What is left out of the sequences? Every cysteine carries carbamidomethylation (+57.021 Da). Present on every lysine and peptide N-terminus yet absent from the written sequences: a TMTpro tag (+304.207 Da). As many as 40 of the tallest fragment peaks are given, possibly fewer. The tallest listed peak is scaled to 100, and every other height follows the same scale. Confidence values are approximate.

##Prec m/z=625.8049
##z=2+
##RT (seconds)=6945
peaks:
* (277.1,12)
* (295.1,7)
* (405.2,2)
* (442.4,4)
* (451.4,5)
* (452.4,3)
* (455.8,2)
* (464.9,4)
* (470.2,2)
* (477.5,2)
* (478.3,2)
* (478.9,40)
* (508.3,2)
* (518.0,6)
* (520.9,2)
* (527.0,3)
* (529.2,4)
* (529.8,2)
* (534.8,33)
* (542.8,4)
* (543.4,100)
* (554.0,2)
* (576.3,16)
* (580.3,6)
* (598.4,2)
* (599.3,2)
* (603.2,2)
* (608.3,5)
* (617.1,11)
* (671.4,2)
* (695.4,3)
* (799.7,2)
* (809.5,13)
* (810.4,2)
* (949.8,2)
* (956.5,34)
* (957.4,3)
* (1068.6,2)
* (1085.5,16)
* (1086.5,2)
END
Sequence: FQDNFEF (confidence 99%)
Modifications: only the fixed ones
Elemental formula: C53[13C]7H80N10[15N]2O17
Bond coverage: 5 of 6
Neutral mass: 1249.595 Da
Interpreted peaks: y2 (295.1), y3 (442.4), b2 (580.3), b3 (695.4), b4 (809.5), b5 (956.5), b6 (1085.5), y2-H2O (277.1), b6-NH3 (1068.6), parent-H2O++ (617.1), b4 13C (810.4), b5 13C (957.4), b6 13C (1086.5)

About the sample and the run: Species: Mus musculus. Sample details: material: retina; mixed conditions: nine mouse strains at 4, 12 and 18 months, both sexes, plus pooled carrier channel. Digest: trypsin. The instrument in this experiment was Orbitrap Eclipse; ions were fragmented by CID. Low-resolution MS/MS; allow 0.5 m/z on fragment masses.